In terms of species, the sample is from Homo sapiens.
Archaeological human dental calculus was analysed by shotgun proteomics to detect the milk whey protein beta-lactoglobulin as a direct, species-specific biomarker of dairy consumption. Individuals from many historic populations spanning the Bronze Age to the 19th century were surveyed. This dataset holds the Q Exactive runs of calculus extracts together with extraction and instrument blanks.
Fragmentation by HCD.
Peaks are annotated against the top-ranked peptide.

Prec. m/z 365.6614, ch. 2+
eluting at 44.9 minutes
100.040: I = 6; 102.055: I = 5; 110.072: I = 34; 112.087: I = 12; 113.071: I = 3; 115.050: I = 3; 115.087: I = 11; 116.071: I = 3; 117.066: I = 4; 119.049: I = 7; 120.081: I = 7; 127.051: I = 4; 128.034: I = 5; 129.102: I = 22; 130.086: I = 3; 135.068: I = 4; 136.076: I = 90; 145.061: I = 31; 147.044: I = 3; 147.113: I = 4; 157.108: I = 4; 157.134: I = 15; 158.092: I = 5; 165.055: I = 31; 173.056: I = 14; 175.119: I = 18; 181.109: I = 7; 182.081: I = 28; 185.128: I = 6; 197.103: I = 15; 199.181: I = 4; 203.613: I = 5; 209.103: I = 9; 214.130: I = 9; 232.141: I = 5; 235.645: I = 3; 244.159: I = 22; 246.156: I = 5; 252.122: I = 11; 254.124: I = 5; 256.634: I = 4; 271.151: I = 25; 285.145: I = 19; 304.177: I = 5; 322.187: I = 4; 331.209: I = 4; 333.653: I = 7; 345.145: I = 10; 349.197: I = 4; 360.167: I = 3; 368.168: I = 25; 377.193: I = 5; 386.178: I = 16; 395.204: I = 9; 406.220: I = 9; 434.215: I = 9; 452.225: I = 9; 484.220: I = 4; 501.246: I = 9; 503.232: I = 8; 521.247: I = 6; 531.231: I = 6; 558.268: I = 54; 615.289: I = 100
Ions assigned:
175.119,y1
232.141,y2
501.246,y5
558.268,y6
615.289,y7
173.056,b2
157.108,y1-H2O
158.092,y1-NH3
214.130,y2-H2O
484.220,y5-NH3
145.061,a2
112.087,R-NH3 immonium
Suggested sequence: N[Deamidated]GGDGPGR (firm)
Modified residues: deamidation on N1 | Elemental formula: C27H43N11O13 | Calculated monoisotopic mass: 729.3042 Da | Error: +5.6 ppm | Intensity explained: 32% | Neutral mass: 729.308 Da | Residues whose order the peaks leave open: D4-P6